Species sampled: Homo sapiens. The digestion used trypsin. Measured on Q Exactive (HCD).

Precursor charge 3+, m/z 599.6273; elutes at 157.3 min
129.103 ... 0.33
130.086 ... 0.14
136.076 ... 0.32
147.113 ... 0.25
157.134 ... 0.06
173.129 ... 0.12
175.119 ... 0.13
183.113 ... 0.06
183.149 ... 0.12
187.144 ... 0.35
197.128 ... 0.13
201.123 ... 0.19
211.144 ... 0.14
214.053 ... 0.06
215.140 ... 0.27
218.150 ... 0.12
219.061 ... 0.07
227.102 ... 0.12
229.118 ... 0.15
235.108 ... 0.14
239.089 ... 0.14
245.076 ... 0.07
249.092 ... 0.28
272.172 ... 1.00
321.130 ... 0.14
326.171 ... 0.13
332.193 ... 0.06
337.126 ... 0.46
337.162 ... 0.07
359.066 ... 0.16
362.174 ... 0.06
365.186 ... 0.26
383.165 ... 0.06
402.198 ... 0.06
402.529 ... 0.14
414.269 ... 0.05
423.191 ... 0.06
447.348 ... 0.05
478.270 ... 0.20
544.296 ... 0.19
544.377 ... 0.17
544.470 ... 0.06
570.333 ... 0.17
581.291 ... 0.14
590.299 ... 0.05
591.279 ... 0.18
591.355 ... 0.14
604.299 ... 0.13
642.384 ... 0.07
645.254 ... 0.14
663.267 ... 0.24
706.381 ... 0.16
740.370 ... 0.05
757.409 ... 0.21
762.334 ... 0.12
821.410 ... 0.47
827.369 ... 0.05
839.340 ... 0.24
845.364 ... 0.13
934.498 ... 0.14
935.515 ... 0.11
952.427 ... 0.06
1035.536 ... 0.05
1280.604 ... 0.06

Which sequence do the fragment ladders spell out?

For precursor m/z 599.6273 and charge 3+: neutral mass 1795.860 Da.

The y-ion series, read from the C-terminus, with a start of 19.018 (water plus a proton):
y1 147.113: +128.095 = K
y2 218.150: +71.037 = A
y3 365.186: +147.036 = M(+15.99)
y4 478.270: +113.084 = L/I
y5 591.355: +113.085 = L/I
y6 706.381: +115.026 = D
y7 821.410: +115.029 = D
y8 934.498: +113.088 = L/I
y9 1035.536: +101.038 = T
From the end of the y ladder to the whole peptide (MH+): 761.33 = residues left unassigned

b series, N-terminal residue first, counted from a proton (1.007):
b2 249.092: +248.085 = a gap that fits C(+45.99) + V, or M(+15.99) + T (order open)
b3 362.174: +113.082 = L/I
b(n) 663.267: +301.093 = a gap that fits D + W (order open)
b(n) 762.334: +99.067 = V

Partial sequence: [248.085]L[301.093]VTLDDLLM(ox)AK. Read L as L or I.

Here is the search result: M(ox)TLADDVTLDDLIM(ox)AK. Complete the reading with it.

- M(ox)T: calculated 248.083, observed 248.085
- ADD: calculated 301.091, observed 301.093
Total: 1795.858 Da calculated, 1795.860 Da from the precursor.

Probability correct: 99%
Peaks accounted for:
129.103 y1-H2O
130.086 y1-NH3
147.113 y1
201.123 y2-NH3
218.150 y2
249.092 b2
362.174 b3
365.186 y3
402.198 y7-H2O^2
414.269 y4-CH4SO
478.270 y4
591.355 y5
642.384 y6-CH4SO
645.254 b6-H2O
663.267 b6
706.381 y6
757.409 y7-CH4SO
762.334 b7
821.410 y7
845.364 b8-H2O
934.498 y8
1035.536 y9